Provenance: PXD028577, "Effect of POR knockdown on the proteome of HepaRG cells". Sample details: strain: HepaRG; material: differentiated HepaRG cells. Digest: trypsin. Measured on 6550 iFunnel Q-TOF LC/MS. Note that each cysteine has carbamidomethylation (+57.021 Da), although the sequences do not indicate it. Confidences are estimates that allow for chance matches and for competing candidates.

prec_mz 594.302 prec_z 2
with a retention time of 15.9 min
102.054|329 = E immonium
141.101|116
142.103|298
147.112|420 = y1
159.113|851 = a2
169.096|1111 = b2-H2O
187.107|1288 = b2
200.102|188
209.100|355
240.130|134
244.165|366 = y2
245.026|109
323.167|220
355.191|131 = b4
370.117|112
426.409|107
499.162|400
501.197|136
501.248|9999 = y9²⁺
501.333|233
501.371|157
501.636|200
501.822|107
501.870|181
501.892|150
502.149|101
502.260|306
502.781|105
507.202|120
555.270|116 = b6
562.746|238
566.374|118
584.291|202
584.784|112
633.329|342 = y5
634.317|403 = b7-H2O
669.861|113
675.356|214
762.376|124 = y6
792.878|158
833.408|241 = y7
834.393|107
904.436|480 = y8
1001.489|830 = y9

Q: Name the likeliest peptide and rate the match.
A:
1) SVPAAEPEYPK, secure

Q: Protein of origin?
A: Adenylate kinase 2, mitochondrial (AK2, P54819), residues 4 to 14.

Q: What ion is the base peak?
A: The signal at m/z 501.248 corresponds to y9²⁺, namely the last 9 residues (PAAEPEYPK), charge 2+.

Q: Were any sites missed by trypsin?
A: No site was missed.

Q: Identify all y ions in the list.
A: y1, y2, y5, y6, y7, y8 and y9.